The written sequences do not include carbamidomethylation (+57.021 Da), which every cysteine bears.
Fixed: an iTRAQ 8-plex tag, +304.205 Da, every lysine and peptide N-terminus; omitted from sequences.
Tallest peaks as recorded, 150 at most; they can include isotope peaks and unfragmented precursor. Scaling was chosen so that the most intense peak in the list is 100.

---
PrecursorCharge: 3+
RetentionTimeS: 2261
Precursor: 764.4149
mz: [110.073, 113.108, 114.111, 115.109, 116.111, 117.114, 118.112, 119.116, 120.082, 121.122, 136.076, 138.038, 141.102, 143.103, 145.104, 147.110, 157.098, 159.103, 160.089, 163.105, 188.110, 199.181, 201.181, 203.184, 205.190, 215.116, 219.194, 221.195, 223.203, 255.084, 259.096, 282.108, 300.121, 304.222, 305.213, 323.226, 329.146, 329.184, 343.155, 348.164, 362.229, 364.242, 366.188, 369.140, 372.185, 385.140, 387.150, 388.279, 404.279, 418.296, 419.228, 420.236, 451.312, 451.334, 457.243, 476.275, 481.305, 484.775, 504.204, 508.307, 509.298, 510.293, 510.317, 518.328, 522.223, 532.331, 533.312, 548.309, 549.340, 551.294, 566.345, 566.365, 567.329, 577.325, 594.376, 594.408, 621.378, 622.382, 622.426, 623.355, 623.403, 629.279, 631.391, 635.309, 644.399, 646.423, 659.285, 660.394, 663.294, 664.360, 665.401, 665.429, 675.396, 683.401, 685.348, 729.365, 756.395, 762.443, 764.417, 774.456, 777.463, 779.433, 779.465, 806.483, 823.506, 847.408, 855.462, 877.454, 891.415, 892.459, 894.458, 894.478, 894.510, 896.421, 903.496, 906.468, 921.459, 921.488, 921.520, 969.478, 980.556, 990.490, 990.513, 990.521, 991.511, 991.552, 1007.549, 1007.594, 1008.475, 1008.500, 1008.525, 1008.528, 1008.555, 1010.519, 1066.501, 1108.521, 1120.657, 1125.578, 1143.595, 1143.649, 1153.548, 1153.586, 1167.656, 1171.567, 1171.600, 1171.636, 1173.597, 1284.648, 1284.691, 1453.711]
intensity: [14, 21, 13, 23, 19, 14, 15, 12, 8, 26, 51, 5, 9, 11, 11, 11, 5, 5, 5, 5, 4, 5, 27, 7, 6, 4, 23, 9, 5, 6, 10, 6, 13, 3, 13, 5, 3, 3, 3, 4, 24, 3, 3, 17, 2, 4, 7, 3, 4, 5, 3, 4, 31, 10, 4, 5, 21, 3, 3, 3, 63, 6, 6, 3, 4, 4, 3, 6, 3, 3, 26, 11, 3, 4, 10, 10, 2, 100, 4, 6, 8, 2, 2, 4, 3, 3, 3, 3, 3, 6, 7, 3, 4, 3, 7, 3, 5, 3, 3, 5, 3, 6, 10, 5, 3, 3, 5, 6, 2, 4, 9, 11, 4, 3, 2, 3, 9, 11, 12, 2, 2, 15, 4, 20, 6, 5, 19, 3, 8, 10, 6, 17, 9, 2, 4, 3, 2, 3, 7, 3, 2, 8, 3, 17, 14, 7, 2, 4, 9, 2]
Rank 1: GFLPSDSYLLDNVDK (0.99)
PTMs: only the fixed ones
Bond coverage: 13 of 14
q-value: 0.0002
Precursor neutral mass: 2290.223 Da
Explained peaks: 451.312 -> y1, 566.345 -> y2, 665.401 -> y3, 779.465 -> y4, 894.478 -> y5, 1007.549 -> y6, 1120.657 -> y7, 362.229 -> b1, 509.298 -> b2, 622.382 -> b3, 806.483 -> b5, 921.488 -> b6, 1008.528 -> b7, 1171.600 -> b8, 1284.691 -> b9, 762.443 -> y4-17, 877.454 -> y5-17, 903.496 -> b6-18, 990.521 -> b7-18, 1153.586 -> b8-18, 481.305 -> a2, 594.376 -> a3, 1143.595 -> a8, 764.417 -> parent(3+), 387.150 -> internal-PSDS, 663.294 -> internal-PSDSYL, 136.076 -> immonium Y, 305.213 -> cleaved tag, 113.108 -> reporter, 114.111 -> reporter, 115.109 -> reporter, 116.111 -> reporter, 117.114 -> reporter, 118.112 -> reporter, 119.116 -> reporter, 121.122 -> reporter

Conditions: The material is from Arachis hypogaea. Proteomic identification and quantitation of peanut shells under different treatment conditions. Samples were iTRAQ-labelled, pooled into two multiplexed sets, and each set was separated into high-pH reversed-phase fractions analysed by LC-MS/MS. Conditions of this sample: run type: fraction series; material: shell; extract: high-pH reversed-phase peptide fraction; itraq channels: mixed treatment conditions. Digested with trypsin. The measurements were made on TripleTOF 5600.